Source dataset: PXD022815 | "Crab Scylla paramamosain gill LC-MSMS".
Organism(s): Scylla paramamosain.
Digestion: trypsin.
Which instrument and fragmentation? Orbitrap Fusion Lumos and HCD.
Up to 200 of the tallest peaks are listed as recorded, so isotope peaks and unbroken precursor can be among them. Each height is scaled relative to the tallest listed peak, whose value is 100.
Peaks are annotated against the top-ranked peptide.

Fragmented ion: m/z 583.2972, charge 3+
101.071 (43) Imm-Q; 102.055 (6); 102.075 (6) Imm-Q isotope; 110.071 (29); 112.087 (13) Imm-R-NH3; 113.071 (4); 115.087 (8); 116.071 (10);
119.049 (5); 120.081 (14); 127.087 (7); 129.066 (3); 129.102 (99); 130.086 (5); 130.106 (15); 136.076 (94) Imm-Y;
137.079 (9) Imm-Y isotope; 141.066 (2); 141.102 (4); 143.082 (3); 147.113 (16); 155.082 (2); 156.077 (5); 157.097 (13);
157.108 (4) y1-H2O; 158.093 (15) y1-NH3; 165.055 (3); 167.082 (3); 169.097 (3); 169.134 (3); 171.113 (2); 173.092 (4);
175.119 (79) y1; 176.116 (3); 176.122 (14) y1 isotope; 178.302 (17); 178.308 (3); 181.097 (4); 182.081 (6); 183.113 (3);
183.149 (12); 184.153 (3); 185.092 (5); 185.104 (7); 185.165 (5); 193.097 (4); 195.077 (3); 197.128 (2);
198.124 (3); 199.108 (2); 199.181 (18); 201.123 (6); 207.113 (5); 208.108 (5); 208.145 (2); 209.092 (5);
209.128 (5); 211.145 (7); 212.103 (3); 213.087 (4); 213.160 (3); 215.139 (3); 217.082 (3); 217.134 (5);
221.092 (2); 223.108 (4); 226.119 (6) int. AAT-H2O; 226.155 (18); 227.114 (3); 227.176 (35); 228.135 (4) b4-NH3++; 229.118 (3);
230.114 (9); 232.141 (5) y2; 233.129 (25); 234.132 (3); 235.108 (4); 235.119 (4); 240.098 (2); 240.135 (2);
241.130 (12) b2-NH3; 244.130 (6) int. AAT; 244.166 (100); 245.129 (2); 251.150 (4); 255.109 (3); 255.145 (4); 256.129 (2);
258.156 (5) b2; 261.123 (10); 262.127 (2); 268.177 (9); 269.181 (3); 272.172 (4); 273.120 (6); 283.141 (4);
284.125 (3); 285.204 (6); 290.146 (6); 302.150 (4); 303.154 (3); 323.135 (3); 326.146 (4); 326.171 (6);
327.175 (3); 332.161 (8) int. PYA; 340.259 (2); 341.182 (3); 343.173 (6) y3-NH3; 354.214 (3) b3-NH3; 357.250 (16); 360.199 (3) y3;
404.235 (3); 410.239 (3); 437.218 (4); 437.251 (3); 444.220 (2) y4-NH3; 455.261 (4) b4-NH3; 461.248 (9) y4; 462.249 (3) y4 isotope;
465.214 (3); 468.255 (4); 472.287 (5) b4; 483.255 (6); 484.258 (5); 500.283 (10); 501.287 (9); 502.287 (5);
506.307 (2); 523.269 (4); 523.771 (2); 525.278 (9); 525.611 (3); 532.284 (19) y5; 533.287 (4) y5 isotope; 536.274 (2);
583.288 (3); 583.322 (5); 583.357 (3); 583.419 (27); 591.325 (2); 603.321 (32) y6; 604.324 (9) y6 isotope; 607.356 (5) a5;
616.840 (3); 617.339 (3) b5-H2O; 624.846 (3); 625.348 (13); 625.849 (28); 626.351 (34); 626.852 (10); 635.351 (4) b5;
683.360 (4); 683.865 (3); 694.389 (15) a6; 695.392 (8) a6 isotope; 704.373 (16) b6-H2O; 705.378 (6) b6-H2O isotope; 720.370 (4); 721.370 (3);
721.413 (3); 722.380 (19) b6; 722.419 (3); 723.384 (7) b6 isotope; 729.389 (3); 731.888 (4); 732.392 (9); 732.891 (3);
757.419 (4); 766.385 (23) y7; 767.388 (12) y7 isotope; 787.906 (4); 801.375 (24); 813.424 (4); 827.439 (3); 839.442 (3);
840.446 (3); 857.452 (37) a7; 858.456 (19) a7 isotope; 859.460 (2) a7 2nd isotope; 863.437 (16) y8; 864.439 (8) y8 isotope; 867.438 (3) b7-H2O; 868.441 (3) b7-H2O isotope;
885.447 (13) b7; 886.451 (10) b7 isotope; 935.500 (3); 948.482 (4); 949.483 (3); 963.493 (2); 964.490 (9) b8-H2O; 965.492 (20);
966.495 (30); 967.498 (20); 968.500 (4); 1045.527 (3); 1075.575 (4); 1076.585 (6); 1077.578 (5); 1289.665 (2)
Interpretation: TRLTYSYPYAATQGR
Chance of being right: 99%
Next best: none
Mods: none
Monoisotopic mass: 1746.8689 Da
Precursor error: +0.5 ppm
Matched intensity: 37%
Bonds covered: 12 of 14
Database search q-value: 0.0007
Protein match: Integrin alpha-2 domain-containing protein (O3P69_016477, A0AAW0TEJ4)
Neutral mass: 1746.870 Da
Stretches of unproven order: T1-R2, L3-T4